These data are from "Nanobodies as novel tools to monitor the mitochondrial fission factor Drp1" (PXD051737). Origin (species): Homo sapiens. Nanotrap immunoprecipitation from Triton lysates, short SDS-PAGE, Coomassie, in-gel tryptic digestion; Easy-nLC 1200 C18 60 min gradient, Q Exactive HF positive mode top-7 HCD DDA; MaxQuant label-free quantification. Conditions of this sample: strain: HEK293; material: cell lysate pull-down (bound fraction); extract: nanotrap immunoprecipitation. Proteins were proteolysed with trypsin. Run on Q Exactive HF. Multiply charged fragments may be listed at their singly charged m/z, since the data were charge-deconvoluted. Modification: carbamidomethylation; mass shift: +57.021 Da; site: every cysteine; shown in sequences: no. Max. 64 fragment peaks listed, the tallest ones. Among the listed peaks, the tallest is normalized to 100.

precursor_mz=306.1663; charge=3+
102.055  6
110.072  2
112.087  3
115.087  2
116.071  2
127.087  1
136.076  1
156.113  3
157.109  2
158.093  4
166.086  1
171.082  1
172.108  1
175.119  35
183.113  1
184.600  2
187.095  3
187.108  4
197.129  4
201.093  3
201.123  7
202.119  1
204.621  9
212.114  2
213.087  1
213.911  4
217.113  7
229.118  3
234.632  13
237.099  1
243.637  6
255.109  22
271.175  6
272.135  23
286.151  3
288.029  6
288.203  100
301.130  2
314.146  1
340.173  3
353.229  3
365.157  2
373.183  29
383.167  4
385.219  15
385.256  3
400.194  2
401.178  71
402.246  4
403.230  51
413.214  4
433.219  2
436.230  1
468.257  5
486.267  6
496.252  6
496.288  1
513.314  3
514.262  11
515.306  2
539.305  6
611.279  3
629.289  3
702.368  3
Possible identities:
1. DRELDLR: 65%
Ions assigned:
immonium E 102.055
immonium R-NH3 112.087
y1-H2O 157.109
y1-NH3 158.093
y1 175.119
b3++ 201.093
internal-LD-CO 201.123
y3++ 202.119
internal-LD 229.118
b2-NH3 255.109
y2-NH3 271.175
b2 272.135
internal-RE 286.151
y2 288.203
a3 373.183
b3-H2O 383.167
y3-H2O 385.219
b3 401.178
y3 403.230
a4 486.267
b4-H2O 496.252
b4 514.262
b5-H2O 611.279
b5 629.289